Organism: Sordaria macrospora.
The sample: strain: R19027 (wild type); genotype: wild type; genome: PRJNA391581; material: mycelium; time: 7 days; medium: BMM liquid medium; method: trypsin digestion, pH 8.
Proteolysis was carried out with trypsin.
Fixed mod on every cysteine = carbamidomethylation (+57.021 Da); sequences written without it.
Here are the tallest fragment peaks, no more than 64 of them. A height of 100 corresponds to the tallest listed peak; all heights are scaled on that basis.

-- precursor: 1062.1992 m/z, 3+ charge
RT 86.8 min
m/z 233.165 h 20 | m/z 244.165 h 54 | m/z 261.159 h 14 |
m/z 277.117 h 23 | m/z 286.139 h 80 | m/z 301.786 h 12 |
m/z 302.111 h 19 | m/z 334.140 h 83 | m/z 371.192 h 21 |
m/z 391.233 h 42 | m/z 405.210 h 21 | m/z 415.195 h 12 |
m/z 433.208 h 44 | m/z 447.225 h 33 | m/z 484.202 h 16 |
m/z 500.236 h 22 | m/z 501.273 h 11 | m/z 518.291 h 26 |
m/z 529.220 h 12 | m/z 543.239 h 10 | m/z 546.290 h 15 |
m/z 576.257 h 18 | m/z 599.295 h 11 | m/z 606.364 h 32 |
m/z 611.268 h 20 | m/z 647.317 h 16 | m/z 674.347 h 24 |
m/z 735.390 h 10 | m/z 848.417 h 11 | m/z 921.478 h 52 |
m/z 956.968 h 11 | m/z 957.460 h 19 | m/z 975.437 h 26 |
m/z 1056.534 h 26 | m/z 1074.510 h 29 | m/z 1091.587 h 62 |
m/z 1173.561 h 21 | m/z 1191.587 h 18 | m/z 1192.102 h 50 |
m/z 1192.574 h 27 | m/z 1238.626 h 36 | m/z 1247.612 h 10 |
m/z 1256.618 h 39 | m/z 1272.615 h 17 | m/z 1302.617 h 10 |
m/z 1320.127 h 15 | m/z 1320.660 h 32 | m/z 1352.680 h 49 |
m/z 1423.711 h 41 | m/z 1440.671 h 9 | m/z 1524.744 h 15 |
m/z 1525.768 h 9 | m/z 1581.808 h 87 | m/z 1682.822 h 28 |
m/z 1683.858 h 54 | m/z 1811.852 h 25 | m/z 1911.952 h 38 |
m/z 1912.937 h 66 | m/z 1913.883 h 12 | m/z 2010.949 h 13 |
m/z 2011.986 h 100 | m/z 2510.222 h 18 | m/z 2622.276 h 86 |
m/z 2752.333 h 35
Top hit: VGEFLQEGDVVVTETGTANFGIWESKFPK (99%)
Molecular formula: C146H218N34O46
Mass error: -0.2 ppm
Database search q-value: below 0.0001
From protein: Pyruvate decarboxylase (SMACR_03488, A0A8S8ZJ11)
Observed mass: 3183.576 Da
Residues whose order the peaks leave open: V1-E3, G8-D9, G16-T17, G21-I22, S25-K26, P28-K29
Assigned peaks:
int(FL-CO) 233.165
y2+ 244.165
int(FL) 261.159
int(EF) 277.117
b3+ 286.139
int(GEF) 334.140
int(LQE) 371.192
y3+ 391.233
a4+ 405.210
b4-H2O+ 415.195
b4+ 433.208
int(GEFL) 447.225
a5+ 518.291
b5+ 546.290
y5+ 606.364
b6+ 674.347
y6+ 735.390
y7+ 921.478
y17++ 956.968
b9+ 975.437
p-NH3+++ 1056.534
b10+ 1074.510
y9+ 1091.587
b11+ 1173.561
y22++ 1191.587
y10+ 1238.626
y23-NH3++ 1247.612
b12+ 1272.615
y24++ 1320.127
y11+ 1352.680
y12+ 1423.711
y14+ 1581.808
y15+ 1682.822
y16+ 1811.852
y17+ 1912.937
y18+ 2011.986
y24-NH3+ 2622.276
y25+ 2752.333